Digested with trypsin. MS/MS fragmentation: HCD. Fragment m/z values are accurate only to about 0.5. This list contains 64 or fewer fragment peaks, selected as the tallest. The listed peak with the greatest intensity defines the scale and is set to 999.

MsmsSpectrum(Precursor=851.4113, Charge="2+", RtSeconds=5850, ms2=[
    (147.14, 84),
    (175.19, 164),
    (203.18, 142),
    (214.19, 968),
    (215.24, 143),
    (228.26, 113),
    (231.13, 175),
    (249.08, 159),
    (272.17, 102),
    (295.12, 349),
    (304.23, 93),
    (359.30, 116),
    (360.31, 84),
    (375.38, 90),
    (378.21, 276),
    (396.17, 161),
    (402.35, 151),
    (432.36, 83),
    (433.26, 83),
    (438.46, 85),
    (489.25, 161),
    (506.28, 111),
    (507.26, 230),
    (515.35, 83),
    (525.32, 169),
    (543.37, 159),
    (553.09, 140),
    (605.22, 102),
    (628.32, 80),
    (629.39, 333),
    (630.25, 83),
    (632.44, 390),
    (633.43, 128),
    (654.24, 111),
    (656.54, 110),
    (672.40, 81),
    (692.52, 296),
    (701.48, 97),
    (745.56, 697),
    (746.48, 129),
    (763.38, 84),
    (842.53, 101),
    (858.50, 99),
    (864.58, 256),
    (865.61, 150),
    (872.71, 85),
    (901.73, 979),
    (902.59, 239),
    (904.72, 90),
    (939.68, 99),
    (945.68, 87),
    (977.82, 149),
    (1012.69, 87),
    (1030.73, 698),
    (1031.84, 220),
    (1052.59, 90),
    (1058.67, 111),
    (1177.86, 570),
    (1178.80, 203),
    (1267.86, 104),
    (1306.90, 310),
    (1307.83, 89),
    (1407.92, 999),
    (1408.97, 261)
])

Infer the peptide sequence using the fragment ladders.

The precursor ion (m/z 851.4113, charge 2+) has a neutral mass of 1700.808 Da.

Reading from the C-terminal end, the y series starts at water plus a proton (19.018):
y1 175.19: +156.17 = R
y2 304.23: +129.04 = E
y 632.44: +328.21 = residues not identified by this step
y 745.56: +113.12 = L/I
y 901.73: +156.17 = perhaps R, or G + V (order unknown)
y 1030.73: +129.00 = E
y 1177.86: +147.13 = F
y 1306.90: +129.04 = E
y 1407.92: +101.02 = T
Taking the last y ion from MH+ leaves 293.90 = perhaps F + F, or F + M(+15.99), or M + Y, or M(+15.99) + M(+15.99) (order unknown)

b ions, from the N-terminus, starting at a proton (1.007):
b2 295.12: +294.11 = perhaps F + F, or F + M(+15.99), or M + Y, or M(+15.99) + M(+15.99) (order unknown)
b3 396.17: +101.05 = T
b4 525.32: +129.15 = E
b5 672.40: +147.08 = F
b 858.50: +186.10 = perhaps W, or A + D, or E + G, or S + V (order unknown)

b 858.50 plus y 901.73 differs from the neutral mass plus two protons by 57.41 = G
b 858.50 plus y 745.56 differs from the neutral mass plus two protons by 98.76 = V

These steps get as far as <294.11>TEFEGVL<328.21>ER, leaving the gaps open. I and L are not distinguished.

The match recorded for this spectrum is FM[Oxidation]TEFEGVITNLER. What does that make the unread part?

294.11 Da is FM[Oxidation], whose residues add up to 294.104.
328.21 Da is TNL, whose residues add up to 328.175.
Calculated mass 1700.808 Da; observed 1700.808 Da.

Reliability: firm
What each peak is: 175.19 -> y1 | 295.12 -> b2 | 304.23 -> y2 | 378.21 -> b3-H2O | 396.17 -> b3 | 507.26 -> b4-H2O | 525.32 -> b4 | 632.44 -> y5 | 633.43 -> y5 isotope | 654.24 -> b5-H2O or y11^2+ | 672.40 -> b5 | 745.56 -> y6 | 746.48 -> y6 isotope | 842.53 -> p-H2O^2+ | 858.50 -> b7 | 901.73 -> y8 | 902.59 -> y8 isotope | 1012.69 -> y9-H2O | 1030.73 -> y9 | 1031.84 -> y9 isotope | 1052.59 -> b9-H2O | 1177.86 -> y10 | 1178.80 -> y10 isotope | 1306.90 -> y11 | 1307.83 -> y11 isotope | 1407.92 -> y12 | 1408.97 -> y12 isotope